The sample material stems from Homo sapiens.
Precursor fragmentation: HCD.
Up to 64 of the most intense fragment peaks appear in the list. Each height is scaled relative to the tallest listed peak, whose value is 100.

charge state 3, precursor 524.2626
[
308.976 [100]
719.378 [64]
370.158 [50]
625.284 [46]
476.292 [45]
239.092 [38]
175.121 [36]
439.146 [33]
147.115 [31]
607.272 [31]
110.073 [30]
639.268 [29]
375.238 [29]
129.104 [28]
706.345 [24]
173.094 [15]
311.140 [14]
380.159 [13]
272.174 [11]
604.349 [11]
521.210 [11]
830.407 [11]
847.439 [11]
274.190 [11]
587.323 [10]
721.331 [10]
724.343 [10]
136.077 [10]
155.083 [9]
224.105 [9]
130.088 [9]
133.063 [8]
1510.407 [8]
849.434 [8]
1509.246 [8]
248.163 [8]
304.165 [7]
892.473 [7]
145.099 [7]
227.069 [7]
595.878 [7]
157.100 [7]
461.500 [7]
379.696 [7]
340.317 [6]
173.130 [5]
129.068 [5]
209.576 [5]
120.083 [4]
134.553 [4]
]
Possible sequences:
* TMHPASVQDQTTVR (confidence 99%)
Precursor mass error: +5.7 ppm
Intensity explained: 46%
Backbone bonds with an ion: 9 of 13
Source protein: RalBP1-associated Eps domain-containing protein 1 (REPS1, Q96D71)
Residues: 244-257
Organism: Homo sapiens
Observed mass: 1569.766 Da
Matched peaks:
110.073	imm H
175.121	y(1)+
274.190	y(2)+
370.158	b(3)+
375.238	y(3)+
476.292	y(4)+
587.323	y(5)-NH3+
604.349	y(5)+
607.272	b(6)-H2O+
625.284	b(6)+
706.345	b(7)-H2O+
719.378	y(6)+
724.343	b(7)+
830.407	y(7)-NH3+
847.439	y(7)+